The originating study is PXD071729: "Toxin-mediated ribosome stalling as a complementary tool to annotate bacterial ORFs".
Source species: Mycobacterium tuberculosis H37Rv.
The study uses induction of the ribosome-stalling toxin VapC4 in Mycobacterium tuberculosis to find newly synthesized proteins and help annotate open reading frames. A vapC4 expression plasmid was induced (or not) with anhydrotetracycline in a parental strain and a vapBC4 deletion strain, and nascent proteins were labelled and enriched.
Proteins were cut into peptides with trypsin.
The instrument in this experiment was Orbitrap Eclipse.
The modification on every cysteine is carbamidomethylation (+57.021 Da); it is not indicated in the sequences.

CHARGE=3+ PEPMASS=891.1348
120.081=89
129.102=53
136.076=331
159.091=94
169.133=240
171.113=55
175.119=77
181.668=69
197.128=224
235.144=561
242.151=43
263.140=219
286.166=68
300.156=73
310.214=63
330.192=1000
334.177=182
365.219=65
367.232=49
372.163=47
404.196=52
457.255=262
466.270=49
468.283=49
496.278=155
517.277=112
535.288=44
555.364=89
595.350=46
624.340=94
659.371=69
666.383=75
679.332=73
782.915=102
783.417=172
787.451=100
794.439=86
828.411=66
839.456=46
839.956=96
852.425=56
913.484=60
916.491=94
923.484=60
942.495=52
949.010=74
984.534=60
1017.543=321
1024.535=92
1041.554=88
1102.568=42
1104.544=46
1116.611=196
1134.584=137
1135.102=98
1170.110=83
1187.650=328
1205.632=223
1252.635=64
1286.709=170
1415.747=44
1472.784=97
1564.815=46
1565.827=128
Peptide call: YVAAWNAAFLPSKDLTEGISATFAK (fairly confident)
Elemental formula: C125H187N29O36; Calculated mass: 2670.3694 Da; Bond coverage: 11 of 24; Protein: Possible enoyl-CoA hydratase EchA21 (Enoyl hydrase) (Unsaturated acyl-CoA hydratase) (Crotonase) (echA21, P75019); Species: Mycobacterium tuberculosis
Annotated peaks: 120.08: imm F, 129.10: y1-H2O, 136.08: imm Y, 159.09: imm W, 235.14: a2, 242.15: internal-VAA, 263.14: b2, 300.16: internal-EGI, 334.18: b3, 365.22: y3, 404.20: internal-NAAF, 466.27: y4, 624.34: y6, 782.92: y15(2+), 783.42: y15(2+) 13C, 794.44: y8, 839.46: y16(2+), 923.48: y9, 1024.54: y10, 1252.64: y12, 1564.82: y15